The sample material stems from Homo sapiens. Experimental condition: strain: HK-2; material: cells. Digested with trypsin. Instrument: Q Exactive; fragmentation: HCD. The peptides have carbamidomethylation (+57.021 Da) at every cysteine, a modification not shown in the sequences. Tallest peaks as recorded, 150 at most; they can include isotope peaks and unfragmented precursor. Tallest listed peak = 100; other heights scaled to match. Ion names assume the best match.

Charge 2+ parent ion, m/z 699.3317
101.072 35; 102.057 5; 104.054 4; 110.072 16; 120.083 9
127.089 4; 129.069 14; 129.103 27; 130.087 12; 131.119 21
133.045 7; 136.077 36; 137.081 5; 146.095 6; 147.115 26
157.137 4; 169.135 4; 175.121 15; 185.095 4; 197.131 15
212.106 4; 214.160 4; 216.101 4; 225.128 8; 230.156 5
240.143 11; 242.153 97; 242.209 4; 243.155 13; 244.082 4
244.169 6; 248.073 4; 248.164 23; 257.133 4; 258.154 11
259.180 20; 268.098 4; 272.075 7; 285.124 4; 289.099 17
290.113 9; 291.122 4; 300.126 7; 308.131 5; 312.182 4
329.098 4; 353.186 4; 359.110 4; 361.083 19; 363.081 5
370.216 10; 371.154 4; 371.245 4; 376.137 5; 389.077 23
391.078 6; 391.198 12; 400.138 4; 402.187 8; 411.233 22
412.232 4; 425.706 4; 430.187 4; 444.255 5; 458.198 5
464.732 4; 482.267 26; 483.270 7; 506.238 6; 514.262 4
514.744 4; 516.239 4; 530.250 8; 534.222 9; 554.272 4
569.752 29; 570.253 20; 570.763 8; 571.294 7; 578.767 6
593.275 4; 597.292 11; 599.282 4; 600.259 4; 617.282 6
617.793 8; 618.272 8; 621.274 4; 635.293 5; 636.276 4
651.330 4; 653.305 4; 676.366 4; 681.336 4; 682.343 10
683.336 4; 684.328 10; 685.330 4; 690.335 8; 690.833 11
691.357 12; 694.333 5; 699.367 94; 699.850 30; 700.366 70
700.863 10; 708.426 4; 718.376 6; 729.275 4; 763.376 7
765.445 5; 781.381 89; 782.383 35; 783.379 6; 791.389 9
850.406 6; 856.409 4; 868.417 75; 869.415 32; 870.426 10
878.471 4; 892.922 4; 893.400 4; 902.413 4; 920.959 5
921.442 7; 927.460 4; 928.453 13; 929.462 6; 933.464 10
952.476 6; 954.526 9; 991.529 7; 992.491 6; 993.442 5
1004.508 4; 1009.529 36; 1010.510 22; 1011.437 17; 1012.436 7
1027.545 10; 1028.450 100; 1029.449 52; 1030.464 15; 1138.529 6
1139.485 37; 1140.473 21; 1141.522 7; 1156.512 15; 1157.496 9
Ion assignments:
- y1 +K, 147.115
- y2 +T, 248.164
- y3 +Y, 411.233
- y4 +A, 482.267
- y5 +D, 597.292
- y6 +S, 684.328
- y7 +P, 781.381
- y7++, 391.198
- y8 +S, 868.417
- y9 +C, 1028.450
- y10 +Q, 1156.512
- y11++ +L, 635.293
- b2 +GA, 129.069
- b3 +L, 242.153
- b4 +Q, 370.216
- b5 +C, 530.250
- b6 +S, 617.282
- y1-H2O, 129.103
- y1-NH3, 130.087
- y2-H2O, 230.156
- y7-H2O, 763.376
- y8-H2O, 850.406
- y8-H2O++, 425.706
- y10-NH3, 1139.485
- y10-H2O++, 569.752
- b4-NH3, 353.186
- b6-NH3, 600.259
- a2, 101.072
- a3, 214.160
- int SP, 185.095
- int CS, 248.073
- int QC, 289.099
- int LQC, 402.187
- int PSDAY, 534.222
- imm C(cam), 133.045
- imm Y, 136.077
- imm Y iso1, 137.081
- b3 iso1, 243.155
- y3 iso1, 412.232
- y4 iso1, 483.270
- y10-H2O++ iso1, 570.253
- y6 iso1, 685.330
- y7 iso1, 782.383
- y8 iso1, 869.415
- y8 iso2, 870.426
- y9 iso1, 1029.449
Proposed peptide: GALQCSPSDAYTK
Estimated confidence: 99%
Theoretical neutral mass: 1396.6293 Da | Error: +14.0 ppm | Explained intensity: 51% | Bond coverage: 11 of 12 | Taxon: Homo sapiens | Termini: one end was not made by the enzyme | Residues whose order the peaks leave open: G1-A2